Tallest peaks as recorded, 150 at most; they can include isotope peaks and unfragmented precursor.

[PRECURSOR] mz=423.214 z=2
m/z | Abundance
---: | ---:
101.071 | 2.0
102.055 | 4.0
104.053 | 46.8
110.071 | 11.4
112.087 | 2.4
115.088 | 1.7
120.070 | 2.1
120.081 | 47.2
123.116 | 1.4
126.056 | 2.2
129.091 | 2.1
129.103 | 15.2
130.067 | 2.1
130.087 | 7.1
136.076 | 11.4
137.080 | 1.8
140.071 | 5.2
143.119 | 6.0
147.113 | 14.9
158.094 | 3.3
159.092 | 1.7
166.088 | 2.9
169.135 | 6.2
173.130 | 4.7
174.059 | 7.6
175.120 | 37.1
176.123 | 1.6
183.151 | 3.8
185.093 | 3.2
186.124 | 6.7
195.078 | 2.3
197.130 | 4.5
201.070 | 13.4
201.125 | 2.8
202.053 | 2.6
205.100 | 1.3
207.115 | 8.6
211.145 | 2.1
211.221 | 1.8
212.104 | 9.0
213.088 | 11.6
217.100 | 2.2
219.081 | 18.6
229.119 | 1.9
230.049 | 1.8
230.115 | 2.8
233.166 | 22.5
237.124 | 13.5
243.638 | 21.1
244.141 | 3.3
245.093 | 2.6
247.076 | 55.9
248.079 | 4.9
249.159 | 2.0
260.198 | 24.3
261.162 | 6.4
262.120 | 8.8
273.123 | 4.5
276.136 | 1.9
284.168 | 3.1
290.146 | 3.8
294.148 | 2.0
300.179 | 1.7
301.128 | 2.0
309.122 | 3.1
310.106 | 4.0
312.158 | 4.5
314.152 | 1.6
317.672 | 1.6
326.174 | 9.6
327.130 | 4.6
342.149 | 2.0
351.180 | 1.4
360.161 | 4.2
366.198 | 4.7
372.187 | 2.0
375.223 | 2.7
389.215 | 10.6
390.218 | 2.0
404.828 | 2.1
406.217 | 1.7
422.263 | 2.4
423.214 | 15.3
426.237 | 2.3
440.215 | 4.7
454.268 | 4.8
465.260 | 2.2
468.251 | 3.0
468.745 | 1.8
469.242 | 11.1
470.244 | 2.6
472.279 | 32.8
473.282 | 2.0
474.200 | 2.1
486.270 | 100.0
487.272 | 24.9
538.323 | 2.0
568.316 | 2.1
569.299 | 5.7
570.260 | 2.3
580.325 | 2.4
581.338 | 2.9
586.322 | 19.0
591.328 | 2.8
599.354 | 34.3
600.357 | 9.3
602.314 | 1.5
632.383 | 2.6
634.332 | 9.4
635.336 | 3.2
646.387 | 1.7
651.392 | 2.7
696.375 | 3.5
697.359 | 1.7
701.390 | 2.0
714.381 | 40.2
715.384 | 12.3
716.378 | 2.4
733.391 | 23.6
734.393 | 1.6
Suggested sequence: MDLPVDR (confident)
Elemental formula: C35H60N10O12S
Explained intensity: 52%
Backbone bonds with an ion: 6 of 6
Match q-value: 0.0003
Source protein: Holocytochrome-c synthase (CYC3, P06182)
Observed mass: 844.413 Da
Order not shown by the fragments: none
Peaks accounted for: 104.053 [Imm-M], 112.087 [Imm-R-NH3], 158.094 [y1-NH3], 169.135 [int PV-CO], 175.120 [y1], 176.123 [y1 isotope], 183.151 [int LP-CO], 197.130 [int PV], 201.125 [int DL-CO], 211.145 [int LP], 219.081 [a2], 229.119 [int DL], 243.638 [y4++], 244.141 [y4++ isotope], 247.076 [b2], 248.079 [b2 isotope], 273.123 [y2-NH3], 290.146 [y2], 300.179 [y5++], 312.158 [int PVD], 326.174 [int DLP], 342.149 [b3-H2O], 360.161 [b3], 372.187 [y3-NH3], 389.215 [y3], 390.218 [y3 isotope], 423.214 [precursor++], 469.242 [y4-NH3], 470.244 [y4-NH3 isotope], 486.270 [y4], 487.272 [y4 isotope], 581.338 [y5-H2O], 599.354 [y5], 600.357 [y5 isotope], 696.375 [y6-H2O], 697.359 [y6-NH3], 714.381 [y6], 715.384 [y6 isotope]

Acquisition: Organism: Saccharomyces cerevisiae. Sample details: material: mitochondria; genotype: fmp40 deletion; method: Orbitrap Exploris 480, DDA positive mode. Cleavage enzyme: trypsin. The fragmentation method was HCD.